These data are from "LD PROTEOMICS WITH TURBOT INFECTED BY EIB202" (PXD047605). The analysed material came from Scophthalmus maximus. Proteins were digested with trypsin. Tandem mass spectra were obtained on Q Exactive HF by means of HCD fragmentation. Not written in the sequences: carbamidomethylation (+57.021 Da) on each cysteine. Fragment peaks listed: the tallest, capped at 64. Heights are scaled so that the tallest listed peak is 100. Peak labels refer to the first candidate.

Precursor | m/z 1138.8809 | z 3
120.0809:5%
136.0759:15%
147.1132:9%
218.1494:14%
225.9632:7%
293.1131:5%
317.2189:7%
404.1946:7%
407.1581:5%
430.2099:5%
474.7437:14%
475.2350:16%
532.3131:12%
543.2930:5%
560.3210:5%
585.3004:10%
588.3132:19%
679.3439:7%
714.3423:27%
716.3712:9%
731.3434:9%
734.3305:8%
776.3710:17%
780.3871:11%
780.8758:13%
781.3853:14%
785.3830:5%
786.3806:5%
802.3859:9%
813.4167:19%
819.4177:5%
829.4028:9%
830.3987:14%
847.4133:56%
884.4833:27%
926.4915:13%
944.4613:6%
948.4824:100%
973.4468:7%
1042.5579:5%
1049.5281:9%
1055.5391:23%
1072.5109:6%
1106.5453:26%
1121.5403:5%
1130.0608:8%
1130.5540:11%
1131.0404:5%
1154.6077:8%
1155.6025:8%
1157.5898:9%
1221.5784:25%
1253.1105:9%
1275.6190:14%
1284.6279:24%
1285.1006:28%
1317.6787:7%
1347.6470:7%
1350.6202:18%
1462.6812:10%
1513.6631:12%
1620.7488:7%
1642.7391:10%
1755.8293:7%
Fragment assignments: 147.1132 is y1+ | 218.1494 is y2+ | 317.2189 is y3+ | 532.3131 is y5+ | 679.3439 is y6+ | 780.3871 is y7+ | 948.4824 is y9+ | 474.7437 is y9++ | 1049.5281 is y10+ | 1106.5453 is y11+ | 1221.5784 is y12+ | 1350.6202 is y13+ | 1513.6631 is y14+ | 1642.7391 is y15+ | 1755.8293 is y16+ | 1284.6279 is y23++ | 404.1946 is b4+ | 475.2350 is b5+ | 588.3132 is b6+ | 776.3710 is b8+ | 847.4133 is b9+ | 944.4613 is b10+ | 1154.6077 is b12+ | 1317.6787 is b13+ | 884.4833 is y9-CH4SO+ | 1042.5579 is y11-CH4SO+ | 1275.6190 is y23-H2O++ | 829.4028 is b9-H2O+ | 830.3987 is b9-NH3+ | 560.3210 is a6+ | 819.4177 is a9+ | 293.1131 is internal EY | 407.1581 is internal YNE | 585.3004 is internal PPIYN | 714.3423 is internal PPIYNE | 120.0809 is imm(F) | 136.0759 is imm(Y) | 1155.6025 is b12+ 13C
Leading candidate: FAGQAIGMAPPIYNEVLEYEDGTPATM[+15.9949]SQVAK (high)
PTMs: oxidation on M27
Monoisotopic mass: 3413.6159 Da
Backbone bonds with an ion: 22 of 31
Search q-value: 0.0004
Neutral mass: 3413.621 Da
Cleavage: one end was not made by the enzyme
Order not fixed by the main ion series: F1-Q4, G7-M8, P11-I12, N14-V16, P24-A25, S28-Q29